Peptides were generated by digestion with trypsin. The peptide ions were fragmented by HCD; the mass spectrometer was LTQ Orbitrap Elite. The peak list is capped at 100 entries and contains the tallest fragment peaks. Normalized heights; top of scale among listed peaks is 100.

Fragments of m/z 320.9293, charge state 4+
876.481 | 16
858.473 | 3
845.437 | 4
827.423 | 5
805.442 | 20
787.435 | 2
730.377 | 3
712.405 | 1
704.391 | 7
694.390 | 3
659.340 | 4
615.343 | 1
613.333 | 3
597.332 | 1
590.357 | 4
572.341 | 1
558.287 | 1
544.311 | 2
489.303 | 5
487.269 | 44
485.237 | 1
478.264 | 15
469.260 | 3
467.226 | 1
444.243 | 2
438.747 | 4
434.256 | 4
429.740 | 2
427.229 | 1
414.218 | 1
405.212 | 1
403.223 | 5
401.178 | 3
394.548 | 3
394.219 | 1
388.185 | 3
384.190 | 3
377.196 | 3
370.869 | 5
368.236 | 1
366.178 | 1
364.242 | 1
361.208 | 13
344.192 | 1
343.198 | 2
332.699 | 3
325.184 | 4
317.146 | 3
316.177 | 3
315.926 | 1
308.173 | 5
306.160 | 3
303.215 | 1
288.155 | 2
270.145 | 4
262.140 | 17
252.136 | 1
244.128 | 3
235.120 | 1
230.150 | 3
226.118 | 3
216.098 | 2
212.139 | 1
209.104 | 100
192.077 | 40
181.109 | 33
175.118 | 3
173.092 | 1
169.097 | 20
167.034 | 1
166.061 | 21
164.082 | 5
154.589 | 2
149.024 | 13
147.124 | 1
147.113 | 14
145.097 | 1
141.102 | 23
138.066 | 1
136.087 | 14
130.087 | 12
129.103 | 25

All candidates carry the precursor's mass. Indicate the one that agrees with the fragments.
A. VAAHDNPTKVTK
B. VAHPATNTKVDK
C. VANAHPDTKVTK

Choice B (VAHPATNTKVDK). Matching b and y ions: 3 for A, 17 for B and 3 for C.

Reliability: high, 99%
Peaks accounted for: {"147.113": "y1 +K", "262.140": "y2 +D", "361.208": "y3 +V", "181.109": "y3^2", "489.303": "y4 +K", "590.357": "y5 +T", "704.391": "y6 +N", "805.442": "y7 +T", "403.223": "y7^2", "876.481": "y8 +A", "438.747": "y8^2", "487.269": "y9^2 +P", "325.184": "y9^3", "370.869": "y10^3 +H", "394.548": "y11^3 +A", "308.173": "b3 +VAH", "154.589": "b3^2", "129.103": "y1-H2O", "130.087": "y1-NH3", "244.128": "y2-H2O", "343.198": "y3-H2O", "572.341": "y5-H2O", "344.192": "y6-NH3^2", "787.435": "y7-H2O", "394.219": "y7-H2O^2", "858.473": "y8-H2O", "429.740": "y8-H2O^2", "478.264": "y9-H2O^2", "388.185": "b8-NH3^2", "141.102": "int PA-CO", "145.097": "int AT-CO", "169.097": "int PA", "173.092": "int AT", "209.104": "int AH", "212.139": "int TK-H2O", "216.098": "int TN", "230.150": "int TK", "235.120": "int HP", "252.136": "int PAT-H2O", "270.145": "int PAT", "317.146": "int TNT", "377.196": "int AHPA", "384.190": "int PATN", "444.243": "int TKVD", "485.237": "int PATNT", "613.333": "int PATNTK"}